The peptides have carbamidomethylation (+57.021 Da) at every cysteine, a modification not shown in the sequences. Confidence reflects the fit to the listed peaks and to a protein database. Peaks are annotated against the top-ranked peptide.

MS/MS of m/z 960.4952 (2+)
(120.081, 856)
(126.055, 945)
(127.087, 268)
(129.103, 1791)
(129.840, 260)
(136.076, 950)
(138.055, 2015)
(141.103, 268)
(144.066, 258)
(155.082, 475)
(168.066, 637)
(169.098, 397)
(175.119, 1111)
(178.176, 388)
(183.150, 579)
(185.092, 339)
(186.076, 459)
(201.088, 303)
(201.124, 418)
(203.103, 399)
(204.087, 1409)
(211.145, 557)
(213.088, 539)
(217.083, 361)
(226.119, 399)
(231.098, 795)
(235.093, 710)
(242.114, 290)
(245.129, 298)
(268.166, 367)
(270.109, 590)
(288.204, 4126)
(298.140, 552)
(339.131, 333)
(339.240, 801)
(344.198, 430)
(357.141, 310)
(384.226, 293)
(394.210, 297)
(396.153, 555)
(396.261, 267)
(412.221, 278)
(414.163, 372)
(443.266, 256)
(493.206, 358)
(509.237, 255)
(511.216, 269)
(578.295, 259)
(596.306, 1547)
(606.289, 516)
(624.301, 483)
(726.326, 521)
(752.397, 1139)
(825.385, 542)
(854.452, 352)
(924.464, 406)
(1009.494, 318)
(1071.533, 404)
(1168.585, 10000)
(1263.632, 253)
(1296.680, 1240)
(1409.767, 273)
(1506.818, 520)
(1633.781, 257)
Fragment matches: {"175.119": "y1", "288.204": "y2", "726.326": "y5", "924.464": "y7", "1071.533": "y8", "1168.585": "y9", "1296.680": "y10", "1409.767": "y11", "1506.818": "y12", "854.452": "y15^2", "213.088": "b2", "270.109": "b3", "357.141": "b4", "414.163": "b5", "511.216": "b6", "624.301": "b7", "752.397": "b8", "339.131": "b4-H2O", "396.153": "b5-H2O", "493.206": "b6-H2O", "606.289": "b7-H2O", "185.092": "a2", "242.114": "a3", "596.306": "a7", "127.087": "internal GP-CO", "155.082": "internal GP", "183.150": "internal PL-CO", "211.145": "internal PL", "245.129": "internal PF", "268.166": "internal GPL", "339.240": "internal PLK", "344.198": "internal PFV", "396.261": "internal GPLK", "443.266": "internal PFVV", "120.081": "immonium F", "136.076": "immonium Y"}
Proposed peptide: PDGSGPLKPFVVYCDIR
Probability correct: 99%
Modifications: only the fixed ones; Elemental formula: C87H134N22O25S; Theoretical neutral mass: 1918.9611 Da; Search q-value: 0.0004; Observed mass: 1918.976 Da; Order not shown by the fragments: P1-D2, Y13-D15

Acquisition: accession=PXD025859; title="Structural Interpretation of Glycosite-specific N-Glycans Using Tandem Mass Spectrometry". The sample: organism: Mus musculus; material: brain; treatment: sialidase. Digestion of the proteins employed trypsin. Note that the data were acquired on Orbitrap Fusion Lumos with HCD fragmentation.